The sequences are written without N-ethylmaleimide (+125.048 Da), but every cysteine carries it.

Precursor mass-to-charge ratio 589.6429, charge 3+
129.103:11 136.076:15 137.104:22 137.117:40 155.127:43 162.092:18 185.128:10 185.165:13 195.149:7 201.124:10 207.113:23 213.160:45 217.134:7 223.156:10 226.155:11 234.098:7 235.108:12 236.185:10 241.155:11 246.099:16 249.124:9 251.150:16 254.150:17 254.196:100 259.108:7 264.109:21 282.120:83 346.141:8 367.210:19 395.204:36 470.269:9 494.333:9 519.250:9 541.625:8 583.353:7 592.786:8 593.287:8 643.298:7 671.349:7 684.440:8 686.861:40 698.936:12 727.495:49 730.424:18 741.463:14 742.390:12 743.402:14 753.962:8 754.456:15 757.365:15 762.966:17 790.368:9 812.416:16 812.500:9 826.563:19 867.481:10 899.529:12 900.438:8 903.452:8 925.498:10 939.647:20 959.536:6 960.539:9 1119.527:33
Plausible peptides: {"GSHLPFNFHFITDVK[Label:13C(6)15N(2)]": "high"}
Monoisotopic mass: 1765.9031 Da
Matched intensity: 47%
Bonds covered: 9 of 14
Precursor neutral mass: 1765.907 Da
Order not shown by the fragments: G1-S2, P5-F8, T12-D13
Peak assignments: 254.20 -> y2; 282.12 -> b3; 155.13 -> y1; 137.12 -> y1-H2O; 686.86 -> y11++; 395.20 -> b4; 264.11 -> b3-H2O; 367.21 -> a4; 730.42 -> y6; 757.37 -> b13++; 743.40 -> y12++; 867.48 -> y7; 236.19 -> y2-H2O; 519.25 -> b9++; 470.27 -> y4; 790.37 -> internal-PFNFHF; 593.29 -> b10++ 13C; 900.44 -> b8; 592.79 -> b10++; 541.63 -> y13+++; 643.30 -> internal-PFNFH; 583.35 -> y5

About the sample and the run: The sample material stems from Drosophila melanogaster. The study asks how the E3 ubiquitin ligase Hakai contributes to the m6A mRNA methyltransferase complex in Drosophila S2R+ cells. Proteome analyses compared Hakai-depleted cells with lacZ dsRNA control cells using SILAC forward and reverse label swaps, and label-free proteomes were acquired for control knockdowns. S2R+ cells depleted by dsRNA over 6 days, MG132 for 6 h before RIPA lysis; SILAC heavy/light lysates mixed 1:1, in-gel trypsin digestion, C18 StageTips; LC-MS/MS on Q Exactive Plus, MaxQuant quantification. Conditions of this sample: strain: S2R+; material: cells; silac mix: Hakai knockdown (heavy) vs lacZ control knockdown (light), forward. The sample was digested using trypsin. Acquired on Q Exactive Plus with HCD.